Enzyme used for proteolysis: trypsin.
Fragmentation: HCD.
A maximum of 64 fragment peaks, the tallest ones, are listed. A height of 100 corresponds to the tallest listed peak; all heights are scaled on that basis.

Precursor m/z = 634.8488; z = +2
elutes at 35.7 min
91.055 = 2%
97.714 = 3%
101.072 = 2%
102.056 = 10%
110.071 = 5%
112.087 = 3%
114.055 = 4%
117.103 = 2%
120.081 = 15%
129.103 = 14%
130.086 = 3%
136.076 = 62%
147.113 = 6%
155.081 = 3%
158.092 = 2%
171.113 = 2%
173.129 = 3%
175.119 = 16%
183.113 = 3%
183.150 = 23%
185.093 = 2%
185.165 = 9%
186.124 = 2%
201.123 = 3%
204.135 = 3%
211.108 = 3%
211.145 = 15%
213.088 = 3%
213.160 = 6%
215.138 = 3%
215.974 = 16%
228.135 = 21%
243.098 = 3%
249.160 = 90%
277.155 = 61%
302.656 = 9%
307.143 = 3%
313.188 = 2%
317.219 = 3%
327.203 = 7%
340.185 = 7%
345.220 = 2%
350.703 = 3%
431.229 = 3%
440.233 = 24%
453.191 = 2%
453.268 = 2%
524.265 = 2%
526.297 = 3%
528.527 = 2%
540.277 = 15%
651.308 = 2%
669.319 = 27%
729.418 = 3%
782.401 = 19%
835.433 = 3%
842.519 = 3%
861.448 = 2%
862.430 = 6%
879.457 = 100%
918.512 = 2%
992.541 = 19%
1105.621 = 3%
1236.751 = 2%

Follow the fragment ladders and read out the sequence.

The precursor appears at m/z 634.8488 with charge 2+; its neutral mass is 1267.683 Da.

The y ladder begins at 19.018 (water plus a proton) and is read from the C-terminus:
y1 175.119: +156.101 = R
y? 540.277: +365.158 = a gap (residues unknown)
y? 669.319: +129.042 = E
y? 782.401: +113.082 = L/I
y? 879.457: +97.056 = P
y? 992.541: +113.084 = L/I
y? 1105.621: +113.080 = L/I
Interval from the last y ion to the full peptide (MH+): 163.07 = Y

b-ion series, N-terminus onward, starting at 1.007 (a proton):
b2 277.155: +276.148 = a gap, perhaps L/I + Y
b? 729.418: +452.263 = a gap (residues unknown)

So far the sequence reads YLLPLE[gap 365.158]R, with masses in place of the unread parts. L = Leu or Ile.

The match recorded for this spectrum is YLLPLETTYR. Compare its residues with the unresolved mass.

365.158 Da is TTY, whose residues add up to 365.159.
Peptide mass: 1267.681 Da (calculated).

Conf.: 0.99
Identified fragments: 879.457: y7, 249.160: a2, 136.076: imm. Y, 277.155: b2, 669.319: y5, 440.233: y7^2, 183.150: internal-LP-28, 782.401: y6, 992.541: y8, 175.119: y1, 211.145: internal-LP, 540.277: y4, 102.056: imm. E, 340.185: internal-PLE, 862.430: y7-17, 112.087: imm. R-17, 729.418: b6, 431.229: y7-18^2, 1105.621: y9, 651.308: y5-18, 158.092: y1-17, 453.268: internal-LPLE, 861.448: y7-18